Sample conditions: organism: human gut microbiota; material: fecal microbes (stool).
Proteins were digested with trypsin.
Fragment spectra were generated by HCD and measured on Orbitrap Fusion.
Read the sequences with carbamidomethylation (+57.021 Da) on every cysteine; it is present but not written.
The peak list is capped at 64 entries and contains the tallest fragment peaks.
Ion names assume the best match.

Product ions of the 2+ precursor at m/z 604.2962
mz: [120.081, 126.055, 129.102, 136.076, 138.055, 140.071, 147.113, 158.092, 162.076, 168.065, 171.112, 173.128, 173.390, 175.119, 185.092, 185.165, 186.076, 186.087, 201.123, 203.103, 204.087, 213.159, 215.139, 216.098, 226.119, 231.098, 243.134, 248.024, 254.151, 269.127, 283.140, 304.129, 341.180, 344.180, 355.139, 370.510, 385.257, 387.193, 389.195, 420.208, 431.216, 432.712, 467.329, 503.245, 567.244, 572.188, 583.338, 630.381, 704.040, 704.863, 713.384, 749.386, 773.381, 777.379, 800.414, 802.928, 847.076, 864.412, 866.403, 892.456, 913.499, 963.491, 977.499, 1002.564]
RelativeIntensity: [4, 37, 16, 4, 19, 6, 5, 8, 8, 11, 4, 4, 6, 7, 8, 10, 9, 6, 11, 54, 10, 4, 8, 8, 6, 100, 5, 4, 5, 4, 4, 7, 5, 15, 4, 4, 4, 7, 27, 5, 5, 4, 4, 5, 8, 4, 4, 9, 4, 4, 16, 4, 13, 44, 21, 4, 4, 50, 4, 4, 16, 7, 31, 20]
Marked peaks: 147.113 -> y_1, 420.208 -> y_4, 567.244 -> y_5, 777.379 -> y_7, 389.195 -> y_7(2+), 864.412 -> y_8, 432.712 -> y_8(2+), 977.499 -> y_9, 231.098 -> b_2, 344.180 -> b_3, 431.216 -> b_4, 129.102 -> y_1-H2O, 503.245 -> y_5-CH4SO, 713.384 -> y_7-CH4SO, 800.414 -> y_8-CH4SO, 913.499 -> y_9-CH4SO, 203.103 -> a_2, 173.128 -> int. IS-CO, 185.092 -> int. SP, 201.123 -> int. IS, 215.139 -> int. EI-CO, 243.134 -> int. EI
Candidate: TEISPIM[Oxidation]GSEK
How sure: 99%
Monoisotopic mass: 1206.5802 Da
Matched intensity: 60%
Cleavages seen: 6 of 10
Observed mass: 1206.578 Da
Stretches of unproven order: T1-E2, P5-I6, G8-E10